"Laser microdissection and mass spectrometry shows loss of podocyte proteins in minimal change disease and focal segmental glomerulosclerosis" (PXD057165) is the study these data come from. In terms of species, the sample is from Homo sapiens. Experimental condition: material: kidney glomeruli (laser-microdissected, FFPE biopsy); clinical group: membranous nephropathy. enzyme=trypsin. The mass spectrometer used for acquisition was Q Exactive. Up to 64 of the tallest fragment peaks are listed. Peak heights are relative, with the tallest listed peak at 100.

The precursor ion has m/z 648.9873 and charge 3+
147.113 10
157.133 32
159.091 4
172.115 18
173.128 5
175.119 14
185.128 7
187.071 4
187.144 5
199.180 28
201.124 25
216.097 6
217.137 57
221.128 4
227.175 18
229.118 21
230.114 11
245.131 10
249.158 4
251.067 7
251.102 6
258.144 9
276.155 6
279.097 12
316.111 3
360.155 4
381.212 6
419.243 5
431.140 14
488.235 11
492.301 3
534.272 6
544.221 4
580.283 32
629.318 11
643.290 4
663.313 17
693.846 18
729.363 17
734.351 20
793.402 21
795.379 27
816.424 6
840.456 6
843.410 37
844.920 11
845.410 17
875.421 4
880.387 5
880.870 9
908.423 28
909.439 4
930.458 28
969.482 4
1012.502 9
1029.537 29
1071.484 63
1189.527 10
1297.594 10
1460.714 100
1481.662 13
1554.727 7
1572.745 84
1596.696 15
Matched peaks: 147.113 -> y1, 258.144 -> y2-H2O, 276.155 -> y2, 316.111 -> internal-DAE, 360.155 -> internal-MLD, 431.140 -> internal-DAED, 488.235 -> y4, 629.318 -> y11++, 693.846 -> y12++, 729.363 -> b13++, 816.424 -> y7, 843.410 -> y15++, 930.458 -> y8, 1012.502 -> y9-NH3, 1029.537 -> y9, 1554.727 -> y14-H2O, 1572.745 -> y14
Proposed peptide: KMLDAEDIVNTARPDEK
Probability: 0.90
Other candidates: none close
PTMs: none | Calculated mass: 1943.9622 Da | Precursor mass error: -11.4 ppm | Explained intensity: 29% | Protein match: Alpha-actinin-4 (ACTN4, O43707) | Position in protein: 239-255 | Peptide ends: one end was not made by the enzyme